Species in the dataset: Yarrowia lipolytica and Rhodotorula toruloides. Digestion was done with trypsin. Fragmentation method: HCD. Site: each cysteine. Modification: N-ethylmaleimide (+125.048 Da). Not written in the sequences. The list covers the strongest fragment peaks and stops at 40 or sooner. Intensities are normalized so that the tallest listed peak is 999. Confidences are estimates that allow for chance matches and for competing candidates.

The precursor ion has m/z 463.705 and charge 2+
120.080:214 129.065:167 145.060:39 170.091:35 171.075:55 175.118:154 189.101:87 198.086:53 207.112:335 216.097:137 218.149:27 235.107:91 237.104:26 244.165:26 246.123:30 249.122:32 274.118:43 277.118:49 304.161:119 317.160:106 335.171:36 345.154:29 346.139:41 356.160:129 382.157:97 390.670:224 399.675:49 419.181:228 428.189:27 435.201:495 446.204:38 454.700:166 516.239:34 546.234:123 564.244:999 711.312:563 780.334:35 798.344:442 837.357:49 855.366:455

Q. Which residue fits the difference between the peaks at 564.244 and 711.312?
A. The gap equals 147.068 and corresponds to phenylalanine (F), which has a residue mass of 147.068.

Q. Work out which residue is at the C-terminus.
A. Arginine [R].

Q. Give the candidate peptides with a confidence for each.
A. AGSFEMER (near certain)

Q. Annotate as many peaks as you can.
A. y4 = 564.244, y5 = 711.312, y3 = 435.201, y7 = 855.366, y6 = 798.344, SF-CO internal = 207.112, y7-H2O(2+) = 419.181, y6-H2O(2+) = 390.670, imm F = 120.080, b2 = 129.065, p-H2O(2+) = 454.700, y1 = 175.118, b3 = 216.097, y5(2+) = 356.160, y4-H2O = 546.234, y2 = 304.161, SF internal = 235.107, b3-H2O = 198.086, FE internal = 277.118, y7-H2O = 837.357, y6(2+) = 399.675, GS internal = 145.060, y6-H2O = 780.334, FE-CO internal = 249.122, b4-H2O = 345.154, y7(2+) = 428.189